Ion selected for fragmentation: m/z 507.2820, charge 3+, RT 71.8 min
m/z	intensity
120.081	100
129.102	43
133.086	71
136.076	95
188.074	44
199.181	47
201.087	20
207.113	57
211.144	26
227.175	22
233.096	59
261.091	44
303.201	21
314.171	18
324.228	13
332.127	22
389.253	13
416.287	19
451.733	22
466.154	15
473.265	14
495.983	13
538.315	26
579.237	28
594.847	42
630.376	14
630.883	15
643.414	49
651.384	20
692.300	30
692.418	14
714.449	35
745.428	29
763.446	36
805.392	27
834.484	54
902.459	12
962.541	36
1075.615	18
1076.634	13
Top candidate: MEAILQAFARLEK
How sure: 0.99
Not ruled out: -
Modifications: none
Error: +0.9 ppm
Explained intensity: 41%
Backbone bonds with an ion: 6 of 12
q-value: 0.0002
Source protein: Inactive histone-lysine N-methyltransferase 2E (Kmt2e, Q3UG20)
Position in protein: 581-593
Protein's organism: Mus musculus
Fragment annotation:
| m/z | ion |
|---|---|
| 120.081 | imm(F) |
| 129.102 | y1-H2O |
| 233.096 | a2 |
| 261.091 | b2 |
| 314.171 | internal EAI |
| 332.127 | b3 |
| 473.265 | y8-NH3++ |
| 538.315 | y9++ |
| 630.376 | y11++ |
| 630.883 | y11++ isotope |
| 745.428 | y6-H2O |
| 763.446 | y6 |
| 834.484 | y7 |
| 962.541 | y8 |
| 1075.615 | y9 |

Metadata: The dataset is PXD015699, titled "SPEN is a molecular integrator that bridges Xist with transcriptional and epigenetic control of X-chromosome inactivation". The biological material was derived from Mus musculus. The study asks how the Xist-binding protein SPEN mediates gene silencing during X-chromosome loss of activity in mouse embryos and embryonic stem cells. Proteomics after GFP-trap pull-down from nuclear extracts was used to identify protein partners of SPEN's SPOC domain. Recorded for this sample: material: nuclear extract; extract: GFP-trap immunoprecipitate. Digested with trypsin. Fragmentation was carried out by HCD, with Q Exactive HF-X as the instrument.